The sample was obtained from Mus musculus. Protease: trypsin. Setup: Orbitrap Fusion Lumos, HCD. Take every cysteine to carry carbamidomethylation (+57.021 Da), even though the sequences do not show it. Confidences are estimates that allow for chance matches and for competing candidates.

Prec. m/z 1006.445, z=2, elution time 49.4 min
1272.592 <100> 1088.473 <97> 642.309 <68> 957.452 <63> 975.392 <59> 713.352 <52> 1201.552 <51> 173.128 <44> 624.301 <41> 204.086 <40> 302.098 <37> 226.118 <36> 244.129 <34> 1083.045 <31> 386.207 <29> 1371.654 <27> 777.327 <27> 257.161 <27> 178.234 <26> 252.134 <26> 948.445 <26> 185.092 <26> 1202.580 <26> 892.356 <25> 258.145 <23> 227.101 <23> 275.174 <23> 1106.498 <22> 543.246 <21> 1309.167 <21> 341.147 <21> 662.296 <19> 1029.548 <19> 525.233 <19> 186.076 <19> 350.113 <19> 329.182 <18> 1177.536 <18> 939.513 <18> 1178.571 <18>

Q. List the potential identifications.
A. (+42.01)-AADDKVAILT(+79.97)DDEEEQK
Estimated confidence: 99%

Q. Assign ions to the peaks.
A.
* 275.174 = y2
* 662.296 = y5
* 777.327 = y6
* 892.356 = y7
* 185.092 = b2
* 543.246 = b5
* 642.309 = b6
* 713.352 = b7
* 939.513 = b9
* 257.161 = y2-H2O
* 258.145 = y2-NH3
* 386.207 = y3-H2O
* 975.392 = y8-H3PO4
* 1088.473 = y9-H3PO4
* 1201.552 = y10-H3PO4
* 1272.592 = y11-H3PO4
* 1371.654 = y12-H3PO4
* 525.233 = b5-H2O
* 624.301 = b6-H2O
* 957.452 = prec-H3PO4(2+)
* 244.129 = internal DK
* 302.098 = internal ADD

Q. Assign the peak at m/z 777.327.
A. Ion y6 is the peak at m/z 777.327: the last 6 residues (DEEEQK), charge 1+.